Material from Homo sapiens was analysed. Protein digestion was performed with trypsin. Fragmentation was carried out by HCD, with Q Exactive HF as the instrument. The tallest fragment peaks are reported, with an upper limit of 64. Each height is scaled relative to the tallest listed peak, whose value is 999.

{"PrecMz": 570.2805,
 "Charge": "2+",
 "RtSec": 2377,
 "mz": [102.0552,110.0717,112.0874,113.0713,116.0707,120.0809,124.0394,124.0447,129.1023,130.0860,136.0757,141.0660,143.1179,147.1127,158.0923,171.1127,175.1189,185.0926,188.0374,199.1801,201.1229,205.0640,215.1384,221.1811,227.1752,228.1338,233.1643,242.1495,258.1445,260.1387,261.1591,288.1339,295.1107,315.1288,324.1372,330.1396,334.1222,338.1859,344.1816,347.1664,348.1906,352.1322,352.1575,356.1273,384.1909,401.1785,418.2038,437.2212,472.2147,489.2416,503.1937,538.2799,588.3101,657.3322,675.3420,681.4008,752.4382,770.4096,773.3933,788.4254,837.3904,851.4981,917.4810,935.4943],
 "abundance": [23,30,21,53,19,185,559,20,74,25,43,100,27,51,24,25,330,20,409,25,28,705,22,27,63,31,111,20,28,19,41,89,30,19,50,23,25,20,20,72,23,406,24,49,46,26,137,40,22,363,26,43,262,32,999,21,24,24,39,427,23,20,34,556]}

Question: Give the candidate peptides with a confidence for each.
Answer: GM(+15.99)FLSVAAGDR (99%)

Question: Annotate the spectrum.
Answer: 112.0874 Imm-R-17, 120.0809 Imm-F, 141.0660 b2-64, 143.1179 internal VA-28, 158.0923 y1-17, 171.1127 internal VA, 175.1189 y1, 201.1229 internal LS, 205.0640 b2, 233.1643 internal FL-28, 242.1495 internal VAA, 258.1445 internal SVA, 261.1591 internal FL, 288.1339 b3-64, 295.1107 internal M(+15.99)F, 315.1288 internal AAGD, 324.1372 a3, 330.1396 y3-17, 334.1222 b3-18, 347.1664 y3, 348.1906 internal FLS, 352.1322 b3, 401.1785 y4-17, 418.2038 y4, 472.2147 y5-17, 489.2416 y5, 538.2799 parent-64(2+), 588.3101 y6, 657.3322 y7-18, 675.3420 y7, 770.4096 y8-18, 788.4254 y8, 917.4810 y9-18, 935.4943 y9